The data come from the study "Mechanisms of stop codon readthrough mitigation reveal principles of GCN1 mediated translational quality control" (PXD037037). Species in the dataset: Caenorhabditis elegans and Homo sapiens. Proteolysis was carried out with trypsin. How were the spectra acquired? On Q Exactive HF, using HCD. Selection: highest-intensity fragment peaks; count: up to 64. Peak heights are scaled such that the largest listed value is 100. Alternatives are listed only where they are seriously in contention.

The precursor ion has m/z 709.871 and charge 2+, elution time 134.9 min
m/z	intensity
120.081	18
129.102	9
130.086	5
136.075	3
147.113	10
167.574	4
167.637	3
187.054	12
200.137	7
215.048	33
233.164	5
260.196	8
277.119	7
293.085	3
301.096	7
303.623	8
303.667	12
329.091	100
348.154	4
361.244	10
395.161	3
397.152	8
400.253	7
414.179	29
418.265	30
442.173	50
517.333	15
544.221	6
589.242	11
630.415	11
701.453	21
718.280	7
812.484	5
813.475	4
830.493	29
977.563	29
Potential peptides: {"C[+39.9949]ANLFEALVGTLK": 0.75}
What each peak is:
imm. F: 120.081
y1-18: 129.102
y1-17: 130.086
y1: 147.113
a2: 187.054
b2: 215.048
y2: 260.196
internal-FE: 277.119
a3: 301.096
b3: 329.091
internal-FEA: 348.154
y3: 361.244
y4-18: 400.253
a4: 414.179
y4: 418.265
b4: 442.173
y5: 517.333
b5: 589.242
y6: 630.415
y7: 701.453
b6: 718.280
y8-18: 812.484
y8-17: 813.475
y8: 830.493
y9: 977.563